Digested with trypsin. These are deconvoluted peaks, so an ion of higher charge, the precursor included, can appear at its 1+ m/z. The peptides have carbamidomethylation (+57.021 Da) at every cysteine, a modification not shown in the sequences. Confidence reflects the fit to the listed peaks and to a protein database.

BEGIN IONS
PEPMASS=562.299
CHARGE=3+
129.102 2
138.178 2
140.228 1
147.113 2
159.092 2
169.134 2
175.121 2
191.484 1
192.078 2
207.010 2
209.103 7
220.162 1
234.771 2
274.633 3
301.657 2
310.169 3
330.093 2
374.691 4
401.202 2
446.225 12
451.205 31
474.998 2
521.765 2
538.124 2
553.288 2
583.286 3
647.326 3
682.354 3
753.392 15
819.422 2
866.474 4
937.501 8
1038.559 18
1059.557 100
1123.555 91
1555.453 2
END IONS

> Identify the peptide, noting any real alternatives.
AHGGQPVTAIAVHPSDK
How sure: 99%

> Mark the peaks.
147.113: y1+, 446.225: y4+, 583.286: y5+, 682.354: y6+, 753.392: y7+, 866.474: y8+, 1038.559: y10+, 209.103: b2+, 451.205: b5+, 274.633: b6++, 647.326: b7+, 374.691: b8++, 129.102: y1-H2O+, 401.202: b9-H2O++

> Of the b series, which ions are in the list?
b2, b5, b6, b7 and b8.

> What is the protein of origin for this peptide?
P21-activated protein kinase-interacting protein 1-like (LOC118272818, A0A9R0D9D6, Spodoptera frugiperda), residues 118 to 134 (other genes whose proteins hold it: 2).

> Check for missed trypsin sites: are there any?
The peptide contains none.